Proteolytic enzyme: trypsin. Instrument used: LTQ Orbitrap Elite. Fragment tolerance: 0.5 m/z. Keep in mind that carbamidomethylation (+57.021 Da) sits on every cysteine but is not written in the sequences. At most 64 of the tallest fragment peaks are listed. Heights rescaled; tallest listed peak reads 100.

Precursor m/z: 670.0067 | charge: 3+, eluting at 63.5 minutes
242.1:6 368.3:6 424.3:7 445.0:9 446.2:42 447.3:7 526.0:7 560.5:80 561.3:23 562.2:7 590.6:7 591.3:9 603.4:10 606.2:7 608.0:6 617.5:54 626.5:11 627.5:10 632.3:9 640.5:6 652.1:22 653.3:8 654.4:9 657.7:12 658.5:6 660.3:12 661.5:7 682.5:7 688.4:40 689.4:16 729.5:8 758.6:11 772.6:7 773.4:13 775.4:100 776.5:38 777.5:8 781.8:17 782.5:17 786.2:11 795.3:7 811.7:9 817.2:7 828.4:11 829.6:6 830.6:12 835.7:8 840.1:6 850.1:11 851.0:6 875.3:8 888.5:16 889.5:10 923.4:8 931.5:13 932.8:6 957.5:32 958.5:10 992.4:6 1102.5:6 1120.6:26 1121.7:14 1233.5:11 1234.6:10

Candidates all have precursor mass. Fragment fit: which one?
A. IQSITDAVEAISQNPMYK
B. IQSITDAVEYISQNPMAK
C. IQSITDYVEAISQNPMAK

The answer is B, IQSITDAVEYISQNPMAK. Matches among the b and y ions: 10 for A, 17 for B and 11 for C.

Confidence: 99%
Annotation:
| m/z | ion |
|---|---|
| 775.4 | y7 |
| 560.5 | y5 or b10^2+ |
| 617.5 | b11^2+ |
| 446.2 | y4 |
| 688.4 | y6 |
| 776.5 | y7 13C |
| 957.5 | b9 |
| 1120.6 | b10 |
| 652.1 | b12-H2O^2+ |
| 781.8 | b14^2+ |
| 689.4 | y6 13C |
| 888.5 | y8 |
| 1121.7 | b10 13C |
| 931.5 | b17^2+ |
| 830.6 | b15^2+ |
| 828.4 | b8 |
| 1233.5 | b11 |
| 958.5 | b9 13C |
| 1234.6 | b11 13C |
| 889.5 | y8 13C |
| 445.0 | y8^2+ |
| 591.3 | y10^2+ |
| 729.5 | b7 |
| 424.3 | b4-H2O |
| 447.3 | y4 13C |
| 1102.5 | b10-H2O |
| 242.1 | b2 |
| 640.5 | y11^2+ |